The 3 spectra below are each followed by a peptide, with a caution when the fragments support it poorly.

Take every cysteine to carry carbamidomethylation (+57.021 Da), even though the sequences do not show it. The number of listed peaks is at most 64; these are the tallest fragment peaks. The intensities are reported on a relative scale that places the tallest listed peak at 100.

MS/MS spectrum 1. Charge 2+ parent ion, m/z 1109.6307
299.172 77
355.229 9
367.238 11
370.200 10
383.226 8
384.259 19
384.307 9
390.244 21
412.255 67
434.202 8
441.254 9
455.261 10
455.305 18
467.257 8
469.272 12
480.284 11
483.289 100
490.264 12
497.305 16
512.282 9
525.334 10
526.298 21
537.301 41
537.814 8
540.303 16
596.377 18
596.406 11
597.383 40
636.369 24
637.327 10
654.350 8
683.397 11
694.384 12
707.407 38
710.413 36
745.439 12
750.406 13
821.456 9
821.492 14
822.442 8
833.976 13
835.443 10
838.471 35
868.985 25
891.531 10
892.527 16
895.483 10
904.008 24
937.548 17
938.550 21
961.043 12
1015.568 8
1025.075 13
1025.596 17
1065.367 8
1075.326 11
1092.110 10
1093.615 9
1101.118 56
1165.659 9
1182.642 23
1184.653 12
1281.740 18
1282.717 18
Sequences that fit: {"AVQIALNQVVGAYAIAVFDKK": "99%"}
Annotation:
b5: 483.29
b3: 299.17
b4: 412.26
precursor-17(2+): 1101.12
y4: 537.30
y6: 707.41
b7: 710.41
b8: 838.47
y5: 636.37
y17(2+): 904.01
y11: 1182.64
a4: 384.26
b6: 596.38
y12: 1281.74
b9: 937.55
internal VFDK: 490.26
internal LNQV: 455.26
y17-17(2+): 895.48
y8: 891.53
b8-17: 821.46
b11: 1093.62
y19-18(2+): 1015.57

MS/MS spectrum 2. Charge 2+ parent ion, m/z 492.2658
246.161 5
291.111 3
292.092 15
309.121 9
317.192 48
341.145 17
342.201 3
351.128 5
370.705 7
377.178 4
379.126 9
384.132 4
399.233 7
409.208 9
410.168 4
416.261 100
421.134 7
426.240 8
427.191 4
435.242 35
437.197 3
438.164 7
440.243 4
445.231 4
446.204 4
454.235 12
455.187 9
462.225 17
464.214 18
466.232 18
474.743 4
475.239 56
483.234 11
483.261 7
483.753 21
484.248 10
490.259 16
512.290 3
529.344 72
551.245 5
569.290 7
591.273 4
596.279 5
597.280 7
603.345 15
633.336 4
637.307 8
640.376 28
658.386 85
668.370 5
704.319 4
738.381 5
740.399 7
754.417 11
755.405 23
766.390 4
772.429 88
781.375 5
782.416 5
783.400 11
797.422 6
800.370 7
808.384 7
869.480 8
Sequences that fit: {"NPNELVAAR": "50%", "NPNEIVAAR": "50%"}
Annotation for the first candidate:
y4: 416.26
y7: 772.43
y6: 658.39
y5: 529.34
y3: 317.19
y8(2+): 435.24
y6-18: 640.38
y7-17: 755.41
precursor-17(2+): 483.75
internal PNE: 341.15
y7-18: 754.42
b4: 455.19
b3-17: 309.12
y8: 869.48
y8-18(2+): 426.24
b4-17: 438.16
precursor-18(2+): 483.26
y4-17: 399.23
b5-17: 551.25
b7: 738.38
a4: 427.19
internal ELV: 342.20

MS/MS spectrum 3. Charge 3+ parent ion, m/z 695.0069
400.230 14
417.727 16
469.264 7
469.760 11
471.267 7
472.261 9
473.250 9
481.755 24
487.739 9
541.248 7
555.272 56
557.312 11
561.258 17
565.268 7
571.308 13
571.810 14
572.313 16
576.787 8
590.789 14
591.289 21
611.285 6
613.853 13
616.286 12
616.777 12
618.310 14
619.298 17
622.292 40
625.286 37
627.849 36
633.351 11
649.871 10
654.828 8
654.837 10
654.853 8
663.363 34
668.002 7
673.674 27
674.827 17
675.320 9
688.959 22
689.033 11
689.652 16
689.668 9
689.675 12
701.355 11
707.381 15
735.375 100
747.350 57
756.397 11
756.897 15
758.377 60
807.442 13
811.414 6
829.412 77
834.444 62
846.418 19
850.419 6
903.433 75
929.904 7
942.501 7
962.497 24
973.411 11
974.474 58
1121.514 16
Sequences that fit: {"LHANEGIVQM[Oxidation]AGVEDNLEK": "99%"}
Annotation:
b7: 735.38
y8: 903.43
b8: 834.44
y9: 974.47
y6: 747.35
b10(2+): 555.27
b6: 622.29
y11(2+): 625.29
precursor-64(3+): 673.67
b9(2+): 481.76
b9: 962.50
y7: 846.42
y10(2+): 561.26
y12(2+): 674.83
b12(2+): 619.30
b8(2+): 417.73
y10: 1121.51
a7: 707.38
b11(2+): 590.79
y5: 618.31
y11-17(2+): 616.78
y11-18(2+): 616.29
y9(2+): 487.74
b5: 565.27

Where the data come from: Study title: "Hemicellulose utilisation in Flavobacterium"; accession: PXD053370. The specimen is from Flavobacterium sp. F52. The protease used was trypsin. The mass spectrometer used for acquisition was Orbitrap Fusion.